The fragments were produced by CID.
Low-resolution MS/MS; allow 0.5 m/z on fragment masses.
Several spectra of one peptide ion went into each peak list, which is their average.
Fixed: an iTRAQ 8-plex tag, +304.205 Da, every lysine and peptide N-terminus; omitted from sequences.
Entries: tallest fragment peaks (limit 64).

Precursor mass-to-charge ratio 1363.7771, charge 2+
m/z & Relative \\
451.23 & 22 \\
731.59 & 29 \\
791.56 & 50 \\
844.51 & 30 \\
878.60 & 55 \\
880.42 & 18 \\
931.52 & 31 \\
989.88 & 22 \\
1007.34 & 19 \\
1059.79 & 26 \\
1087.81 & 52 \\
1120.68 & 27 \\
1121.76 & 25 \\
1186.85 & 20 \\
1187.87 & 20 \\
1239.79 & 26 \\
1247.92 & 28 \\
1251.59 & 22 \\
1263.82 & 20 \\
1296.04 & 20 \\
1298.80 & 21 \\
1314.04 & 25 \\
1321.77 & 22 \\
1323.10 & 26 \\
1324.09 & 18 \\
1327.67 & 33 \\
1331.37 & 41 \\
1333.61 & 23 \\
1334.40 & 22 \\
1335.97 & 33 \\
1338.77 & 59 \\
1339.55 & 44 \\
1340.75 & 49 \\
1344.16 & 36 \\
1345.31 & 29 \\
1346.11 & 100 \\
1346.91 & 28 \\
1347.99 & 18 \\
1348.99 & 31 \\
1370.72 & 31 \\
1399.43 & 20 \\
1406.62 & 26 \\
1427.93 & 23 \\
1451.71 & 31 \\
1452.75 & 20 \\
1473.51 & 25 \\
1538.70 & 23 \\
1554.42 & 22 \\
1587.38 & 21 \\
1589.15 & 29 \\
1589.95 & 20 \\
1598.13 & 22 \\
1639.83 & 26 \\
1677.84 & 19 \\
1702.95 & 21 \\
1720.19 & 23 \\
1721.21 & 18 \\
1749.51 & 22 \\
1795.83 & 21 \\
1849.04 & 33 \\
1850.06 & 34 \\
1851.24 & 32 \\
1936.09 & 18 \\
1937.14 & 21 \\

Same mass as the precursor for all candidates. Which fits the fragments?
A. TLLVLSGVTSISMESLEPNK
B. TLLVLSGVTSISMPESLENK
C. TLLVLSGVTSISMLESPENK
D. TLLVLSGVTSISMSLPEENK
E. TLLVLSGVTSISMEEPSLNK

C, TLLVLSGVTSISMLESPENK. Count of matched b and y ions: 14 for A, 12 for B, 18 for C, 12 for D and 12 for E.

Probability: 99%
What each peak is: 731.59 -> b4 | 791.56 -> y4 | 844.51 -> b5 | 878.60 -> y5 | 931.52 -> b6 | 1059.79 -> a8 | 1087.81 -> b8 | 1120.68 -> y7 | 1251.59 -> y8 | 1321.77 -> y9-NH3 | 1338.77 -> y9 | 1451.71 -> y10 | 1452.75 -> y10 iso1 | 1639.83 -> y12 | 1720.19 -> b14 | 1721.21 -> b14 iso1 | 1849.04 -> b15 | 1850.06 -> b15 iso1 | 1936.09 -> b16 | 1937.14 -> b16 iso1